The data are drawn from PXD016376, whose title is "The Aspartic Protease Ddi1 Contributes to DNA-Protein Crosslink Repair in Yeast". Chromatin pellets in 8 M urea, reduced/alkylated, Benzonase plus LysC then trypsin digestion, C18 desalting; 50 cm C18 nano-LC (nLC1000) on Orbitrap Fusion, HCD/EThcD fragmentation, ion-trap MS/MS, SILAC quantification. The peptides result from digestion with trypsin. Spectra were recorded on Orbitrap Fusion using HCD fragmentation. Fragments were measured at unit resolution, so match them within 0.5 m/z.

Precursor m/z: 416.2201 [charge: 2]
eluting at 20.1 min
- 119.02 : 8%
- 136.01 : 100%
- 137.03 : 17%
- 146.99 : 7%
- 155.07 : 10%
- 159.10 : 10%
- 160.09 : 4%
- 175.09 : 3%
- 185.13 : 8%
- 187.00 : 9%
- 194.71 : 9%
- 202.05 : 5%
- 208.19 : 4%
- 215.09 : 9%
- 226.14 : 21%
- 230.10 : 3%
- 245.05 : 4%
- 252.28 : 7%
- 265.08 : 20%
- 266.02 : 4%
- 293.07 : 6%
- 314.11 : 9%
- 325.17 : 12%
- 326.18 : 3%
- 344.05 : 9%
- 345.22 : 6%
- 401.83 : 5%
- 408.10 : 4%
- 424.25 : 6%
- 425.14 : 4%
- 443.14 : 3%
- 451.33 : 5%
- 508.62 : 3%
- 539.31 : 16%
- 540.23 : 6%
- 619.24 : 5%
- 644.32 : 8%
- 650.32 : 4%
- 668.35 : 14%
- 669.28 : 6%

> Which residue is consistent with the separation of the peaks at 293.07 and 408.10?
The residue matching the gap of 115.03 is aspartate (D), residue mass 115.03.

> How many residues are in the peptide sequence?
The peptide is 7 residues long.

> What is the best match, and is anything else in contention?
YEDVVAK[Label:13C(6)15N(2)]
Confidence: 99%
Alternative assignments: nothing close

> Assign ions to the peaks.
y2 at 226.14 | a2 at 265.08 | y5 at 539.31 | y6 at 668.35 | y3 at 325.17 | y1 at 155.07 | y6 M+1 at 669.28 | y5 M+1 at 540.23 | b2 at 293.07 | y4 at 424.25 | b3 at 408.10 | y2-H2O at 208.19 | y6-H2O at 650.32

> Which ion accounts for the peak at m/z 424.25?
m/z: 424.25 | Ion: y4 | Description: the last 4 residues (VVAK), charge 1+

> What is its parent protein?
Large ribosomal subunit protein uL13A (RPL16A, P26784), residues 149 to 155; the same sequence is also encoded elsewhere (other genes: 1).